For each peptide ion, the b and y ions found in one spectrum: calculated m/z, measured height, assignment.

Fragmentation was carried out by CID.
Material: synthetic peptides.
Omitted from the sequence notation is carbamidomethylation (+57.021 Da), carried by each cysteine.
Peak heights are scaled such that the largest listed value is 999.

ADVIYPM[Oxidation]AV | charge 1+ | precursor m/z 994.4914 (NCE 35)
286.14 1 b3
336.16 16 y3
399.22 6 b4
433.21 999 y4
562.29 31 b5
596.27 358 y5
659.34 13 b6
709.36 64 y6
806.38 45 b7
808.43 17 y7
877.41 257 b8
923.45 1 y8

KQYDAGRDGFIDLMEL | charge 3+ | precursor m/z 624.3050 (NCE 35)
257.16 7 b2
261.14 41 y2
268.13 9 b4^2+
332.16 4 b6^2+
392.18 15 y3
410.21 7 b7^2+
420.22 7 b3
496.23 20 b9^2+
505.27 43 y4
535.25 40 b4
569.77 7 b10^2+
604.80 19 y10^2+
606.29 259 b5
633.31 3 y11^2+
668.83 15 y12^2+
683.82 80 b12^2+
726.35 5 y13^2+
733.38 18 y6
740.36 213 b13^2+
805.89 259 b14^2+
807.88 24 y14^2+
819.41 31 b7
870.41 999 b15^2+
880.45 12 y7
934.44 4 b8
937.47 3 y8
1052.50 1 y9
1366.64 1 b12
1610.76 1 b14

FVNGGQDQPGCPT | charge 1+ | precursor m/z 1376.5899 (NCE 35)
434.17 1 y4
475.23 4 b5
531.22 179 y5
603.29 20 b6
659.28 128 y6
718.32 43 b7
774.31 26 y7
846.37 342 b8
902.37 16 y8
943.43 17 b9
959.39 27 y9
1000.45 62 b10
1016.41 96 y10
1130.45 125 y11
1160.48 999 b11
1229.52 5 y12
1257.53 40 b12

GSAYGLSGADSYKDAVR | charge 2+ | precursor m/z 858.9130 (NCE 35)
345.22 216 y3
379.16 16 b4
436.18 42 b5
460.25 112 y4
477.24 4 y8^2+
541.27 23 y10^2+
549.27 54 b6
584.78 104 y11^2+
588.35 169 y5
629.29 8 b13^2+
636.30 29 b7
641.33 105 y12^2+
669.84 231 y13^2+
693.32 52 b8
722.32 13 b15^2+
751.37 474 y14^2+
751.41 474 y6
764.36 34 b9
786.89 98 y15^2+
838.44 496 y7
879.38 51 b10
953.47 279 y8
966.42 4 b11
1024.51 163 y9
1081.53 812 y10
1129.48 34 b12
1168.56 999 y11
1257.57 22 b13
1281.64 105 y12
1338.66 299 y13
1372.60 162 b14
1443.64 24 b15
1501.73 15 y14
1542.71 104 b16
1572.77 6 y15

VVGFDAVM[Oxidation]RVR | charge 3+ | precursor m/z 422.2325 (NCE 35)
175.12 1 y1
199.14 81 b2
256.17 3 b3
274.19 1 y2
289.17 1 y4^2+
338.70 1 y5^2+
374.22 11 y6^2+
403.23 2 b4
430.29 1 y3
431.73 9 y7^2+
496.26 1 b9^2+
505.27 14 y8^2+
518.26 3 b5
533.78 999 y9^2+
545.79 1 b10^2+
577.32 1 y4
583.31 71 y10^2+
589.30 1 b6
676.39 1 y5
688.37 1 b7
747.43 1 y6
991.50 1 b9

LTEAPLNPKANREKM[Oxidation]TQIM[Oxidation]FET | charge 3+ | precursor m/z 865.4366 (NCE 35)
249.11 3 y2
344.18 18 b3
396.18 12 y3
415.22 57 b4
512.27 6 b5
518.30 57 b10^2+
543.21 12 y4
575.32 7 b11^2+
625.36 10 b6
645.29 6 y10^2+
653.37 14 b12^2+
656.30 9 y5
723.34 8 y11^2+
739.40 23 b7
780.36 24 y12^2+
781.94 34 b14^2+
784.35 17 y6
815.88 25 y13^2+
836.45 15 b8
855.45 7 b15^2+
879.93 8 y14^2+
885.40 6 y7
905.98 12 b16^2+
928.46 115 y15^2+
964.55 5 b9
970.01 62 b17^2+
985.48 52 y16^2+
1026.55 113 b18^2+
1035.58 13 b10
1042.02 38 y17^2+
1090.55 999 y18^2+
1100.07 171 b19^2+
1126.06 272 y19^2+
1149.63 31 b11
1160.53 16 y9
1173.60 55 b20^2+
1190.59 384 y20^2+
1238.12 10 b21^2+
1241.11 44 y21^2+
1289.58 3 y10
1305.73 1 b12
1445.68 1 y11
1855.90 1 y15

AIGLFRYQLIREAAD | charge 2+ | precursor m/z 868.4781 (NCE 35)
242.15 1 b3
276.12 3 y3
355.23 16 b4
394.22 3 y7^2+
405.16 6 y4
411.24 22 b7^2+
458.25 9 y8^2+
475.27 16 b8^2+
502.30 12 b5
531.81 26 b9^2+
539.78 12 y9^2+
561.26 123 y5
588.35 19 b10^2+
617.83 25 y10^2+
658.40 144 b6
666.40 328 b11^2+
674.35 87 y6
691.36 58 y11^2+
730.92 337 b12^2+
747.91 45 y12^2+
766.44 340 b13^2+
776.42 129 y13^2+
801.96 999 b14^2+
821.47 67 b7
832.96 40 y14^2+
915.49 73 y8
949.53 117 b8
1062.61 167 b9
1078.55 206 y9
1175.69 216 b10
1234.65 3 y10
1331.79 20 b11
1381.72 2 y11
1460.84 2 b12
1551.83 1 y13

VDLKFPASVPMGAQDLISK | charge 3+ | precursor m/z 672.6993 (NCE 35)
215.10 4 b2
228.64 1 b4^2+
234.14 23 y2
328.19 6 b3
347.23 30 y3
352.20 2 y6^2+
386.22 4 b7^2+
416.23 6 y8^2+
429.74 6 b8^2+
456.28 28 b4
460.31 9 y4
479.27 127 b9^2+
527.80 47 b10^2+
530.28 999 y10^2+
575.34 19 y5
579.81 26 y11^2+
593.32 68 b11^2+
603.35 14 b5
621.83 50 b12^2+
623.33 7 y12^2+
657.35 20 b13^2+
658.85 3 y13^2+
700.40 7 b6
703.40 26 y6
707.37 8 y14^2+
721.38 27 b14^2+
771.44 21 b7
774.44 31 y7
831.46 95 y8
835.43 28 b16^2+
844.96 10 y16^2+
858.47 75 b8
891.98 162 b17^2+
901.50 28 y17^2+
935.49 42 b18^2+
957.54 493 b9
962.50 33 y9
1059.55 302 y10
1158.62 1 y11
1185.63 3 b11
1242.66 1 b12
1245.65 1 y12
1313.69 2 b13

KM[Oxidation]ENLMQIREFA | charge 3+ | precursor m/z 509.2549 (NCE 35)
203.09 5 b3^2+
237.12 33 y2
260.12 9 b4^2+
276.14 13 b2
318.18 16 y5^2+
366.17 16 y3
382.18 318 b6^2+
382.21 318 y6^2+
405.18 19 b3
446.21 103 b7^2+
447.73 37 y7^2+
504.27 4 y8^2+
519.22 6 b4
522.27 197 y4
561.29 17 y9^2+
580.80 65 b9^2+
625.81 13 y10^2+
632.31 6 b5
635.35 98 y5
645.32 451 b10^2+
699.33 31 y11^2+
718.85 999 b11^2+
763.35 256 b6
763.41 256 y6
891.41 25 b7
894.45 1 y7
1250.62 1 y10